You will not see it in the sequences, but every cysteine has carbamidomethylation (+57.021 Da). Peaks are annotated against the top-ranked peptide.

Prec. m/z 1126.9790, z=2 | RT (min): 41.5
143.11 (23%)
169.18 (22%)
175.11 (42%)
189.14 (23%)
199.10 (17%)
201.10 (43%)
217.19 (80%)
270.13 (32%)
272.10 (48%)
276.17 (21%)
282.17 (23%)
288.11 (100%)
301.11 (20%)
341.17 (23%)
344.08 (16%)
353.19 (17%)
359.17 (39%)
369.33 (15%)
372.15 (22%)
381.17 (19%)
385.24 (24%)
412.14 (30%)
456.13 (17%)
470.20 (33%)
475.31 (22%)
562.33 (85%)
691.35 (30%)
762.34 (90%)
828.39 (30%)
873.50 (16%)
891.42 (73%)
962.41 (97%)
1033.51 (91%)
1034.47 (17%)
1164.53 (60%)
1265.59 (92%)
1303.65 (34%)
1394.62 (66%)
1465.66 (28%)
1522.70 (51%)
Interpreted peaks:
| m/z | ion |
|---|---|
| 175.11 | y1 |
| 276.17 | y2 |
| 475.31 | y4 |
| 562.33 | y5 |
| 691.35 | y6 |
| 762.34 | y7 |
| 891.42 | y8 |
| 962.41 | y9 |
| 1033.51 | y10 |
| 1164.53 | y11 |
| 1265.59 | y12 |
| 1394.62 | y13 |
| 1465.66 | y14 |
| 1522.70 | y15 |
| 217.19 | b2 |
| 288.11 | b3 |
| 359.17 | b4 |
| 873.50 | y8-H2O |
| 199.10 | b2-H2O |
| 270.13 | b3-H2O |
| 341.17 | b4-H2O |
| 470.20 | b5-H2O |
| 189.14 | a2 |
| 1034.47 | y10 iso1 |
ID: SEAAEAGN(deam)GAETMAAEAESAQTR
Reliability: 35%
Neutral mass: 2251.943 Da

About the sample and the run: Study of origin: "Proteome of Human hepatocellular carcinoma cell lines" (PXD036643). Sample from Homo sapiens. Sample conditions: run type: fraction series; strain: HCCLM3; material: cultured cells; health: hepatocellular carcinoma; medium: DMEM with 10% fetal bovine serum; extract: whole-cell lysate tryptic peptides, high-pH reversed-phase fractionated; fraction: 1. The sample was digested using trypsin. Data were collected with HCD fragmentation on Q Exactive HF. MS2 resolution: low (0.5 m/z tolerance).